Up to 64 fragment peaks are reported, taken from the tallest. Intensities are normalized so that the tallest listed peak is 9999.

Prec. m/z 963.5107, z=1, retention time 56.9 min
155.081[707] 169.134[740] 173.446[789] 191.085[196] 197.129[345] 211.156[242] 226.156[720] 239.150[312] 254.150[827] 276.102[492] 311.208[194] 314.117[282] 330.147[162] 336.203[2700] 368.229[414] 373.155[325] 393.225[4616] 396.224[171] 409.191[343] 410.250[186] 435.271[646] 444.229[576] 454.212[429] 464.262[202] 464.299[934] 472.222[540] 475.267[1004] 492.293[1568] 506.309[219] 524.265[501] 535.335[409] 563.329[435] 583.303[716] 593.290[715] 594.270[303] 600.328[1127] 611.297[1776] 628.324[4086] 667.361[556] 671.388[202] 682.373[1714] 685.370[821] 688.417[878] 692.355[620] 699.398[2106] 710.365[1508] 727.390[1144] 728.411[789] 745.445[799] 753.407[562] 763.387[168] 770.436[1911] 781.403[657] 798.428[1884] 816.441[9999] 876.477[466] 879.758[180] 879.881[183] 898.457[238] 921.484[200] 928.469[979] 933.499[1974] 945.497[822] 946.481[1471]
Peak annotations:
- 492.293: y4
- 688.417: y6 +PV
- 876.477: y8 +MG
- 276.102: b3 +SMG
- 373.155: b4 +P
- 472.222: b5 +V
- 628.324: b6 +R
- 727.390: b7 +V
- 798.428: b8 +A
- 475.267: y4-NH3
- 671.388: y6-NH3
- 728.411: y7-NH3
- 454.212: b5-H2O
- 611.297: b6-NH3
- 710.365: b7-NH3
- 781.403: b8-NH3
- 191.085: a2
- 444.229: a5
- 600.328: a6
- 699.398: a7
- 770.436: a8
- 945.497: p-H2O
- 946.481: p-NH3
- 254.150: int(GPV)
- 410.250: int(GPVR)
Best candidate: SMGPVRVAF
Conf.: 0.99
Competing matches: none in contention
Elemental formula: C43H70N12O11S | Explained intensity: 42% | Cleavages seen: 7 of 8 | Protein match: CCN family member 2 (CCN2, P29279) | Position in protein: 5-13 | Protein's organism: Homo sapiens | Measured neutral mass: 962.503 Da

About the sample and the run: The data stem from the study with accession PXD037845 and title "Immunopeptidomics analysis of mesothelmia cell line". The sample was taken from Homo sapiens. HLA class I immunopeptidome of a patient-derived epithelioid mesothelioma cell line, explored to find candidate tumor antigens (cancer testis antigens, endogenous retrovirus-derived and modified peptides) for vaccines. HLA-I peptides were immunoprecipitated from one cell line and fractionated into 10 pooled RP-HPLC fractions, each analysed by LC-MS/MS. Data were acquired on peptides that had not been treated with a protease. Note that the instrument was Orbitrap Fusion.